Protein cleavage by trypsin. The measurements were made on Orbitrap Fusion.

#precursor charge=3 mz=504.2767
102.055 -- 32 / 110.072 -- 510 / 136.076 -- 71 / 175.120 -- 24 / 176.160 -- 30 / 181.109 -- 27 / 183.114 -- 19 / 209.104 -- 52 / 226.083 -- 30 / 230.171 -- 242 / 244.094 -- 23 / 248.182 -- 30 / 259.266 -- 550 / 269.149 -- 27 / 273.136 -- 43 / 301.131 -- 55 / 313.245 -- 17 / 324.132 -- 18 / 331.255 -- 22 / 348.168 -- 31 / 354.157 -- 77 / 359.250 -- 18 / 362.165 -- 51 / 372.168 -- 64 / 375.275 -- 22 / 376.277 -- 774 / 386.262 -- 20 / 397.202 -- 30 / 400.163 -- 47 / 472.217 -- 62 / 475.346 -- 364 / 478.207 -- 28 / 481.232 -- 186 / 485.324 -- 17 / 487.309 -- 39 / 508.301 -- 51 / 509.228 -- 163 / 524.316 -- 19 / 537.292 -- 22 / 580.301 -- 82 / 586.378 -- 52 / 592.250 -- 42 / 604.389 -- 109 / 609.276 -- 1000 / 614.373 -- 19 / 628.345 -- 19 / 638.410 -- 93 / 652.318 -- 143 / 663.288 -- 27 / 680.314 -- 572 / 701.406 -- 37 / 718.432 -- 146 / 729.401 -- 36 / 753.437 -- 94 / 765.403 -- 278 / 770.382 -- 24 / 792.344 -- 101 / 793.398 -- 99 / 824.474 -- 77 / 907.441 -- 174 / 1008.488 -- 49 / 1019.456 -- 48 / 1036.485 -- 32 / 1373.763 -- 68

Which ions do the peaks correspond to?
102.055 -> immonium E | 110.072 -> immonium H | 181.109 -> a2 | 209.104 -> b2 | 226.083 -> int. NE-18 | 230.171 -> intact tag | 244.094 -> int. NE | 359.250 -> y1-17 | 376.277 -> y1 | 397.202 -> b7^2+ | 472.217 -> int. ARED | 475.346 -> y2 | 586.378 -> y3-18 | 592.250 -> b5-17 | 604.389 -> y3 | 609.276 -> b5 | 652.318 -> a6 | 663.288 -> b6-17 | 680.314 -> b6 | 701.406 -> y4-17 | 718.432 -> y4 | 765.403 -> a7 | 793.398 -> b7 | 907.441 -> b8 | 1008.488 -> a9 | 1019.456 -> b9-17 | 1036.485 -> b9 | 1373.763 -> y10

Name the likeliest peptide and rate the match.
HAREDAINEVK(tmt) (firm)